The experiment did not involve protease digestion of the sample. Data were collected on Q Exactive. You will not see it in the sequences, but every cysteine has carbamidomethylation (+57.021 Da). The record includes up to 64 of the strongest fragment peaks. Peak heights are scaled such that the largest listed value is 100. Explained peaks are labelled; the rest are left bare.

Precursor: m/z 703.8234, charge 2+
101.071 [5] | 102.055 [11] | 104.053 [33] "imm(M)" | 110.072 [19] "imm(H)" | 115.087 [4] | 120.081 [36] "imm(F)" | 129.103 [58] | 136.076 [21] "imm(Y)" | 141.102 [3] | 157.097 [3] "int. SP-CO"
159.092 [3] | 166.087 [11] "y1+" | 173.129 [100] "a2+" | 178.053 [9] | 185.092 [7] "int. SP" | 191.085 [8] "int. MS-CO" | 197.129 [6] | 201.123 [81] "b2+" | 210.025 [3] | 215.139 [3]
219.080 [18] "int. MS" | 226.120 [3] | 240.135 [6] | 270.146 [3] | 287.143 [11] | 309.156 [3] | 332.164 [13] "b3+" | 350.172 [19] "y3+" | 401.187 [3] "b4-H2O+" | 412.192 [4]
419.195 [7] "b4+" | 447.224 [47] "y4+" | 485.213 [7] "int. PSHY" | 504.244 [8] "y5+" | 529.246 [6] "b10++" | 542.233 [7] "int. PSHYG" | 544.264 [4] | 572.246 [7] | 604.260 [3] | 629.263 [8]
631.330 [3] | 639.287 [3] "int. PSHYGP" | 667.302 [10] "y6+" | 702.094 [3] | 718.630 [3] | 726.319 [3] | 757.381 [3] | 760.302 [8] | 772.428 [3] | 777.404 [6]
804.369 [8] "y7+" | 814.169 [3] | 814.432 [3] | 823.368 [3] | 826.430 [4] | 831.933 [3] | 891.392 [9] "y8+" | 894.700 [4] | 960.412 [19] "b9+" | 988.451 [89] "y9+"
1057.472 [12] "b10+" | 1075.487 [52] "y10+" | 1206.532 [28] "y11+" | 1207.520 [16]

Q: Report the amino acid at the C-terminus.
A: The residue is phenylalanine (F).

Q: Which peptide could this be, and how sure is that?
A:
#1 SLMSPSHYGPPSF | 99%

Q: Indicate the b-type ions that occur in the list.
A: b2, b3, b4, b9 and b10.

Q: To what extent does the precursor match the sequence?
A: Compared with the calculated m/z (703.8241), the error amounts to -1.0 ppm.

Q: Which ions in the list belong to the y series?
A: y1, y3, y4, y5, y6, y7, y8, y9, y10 and y11.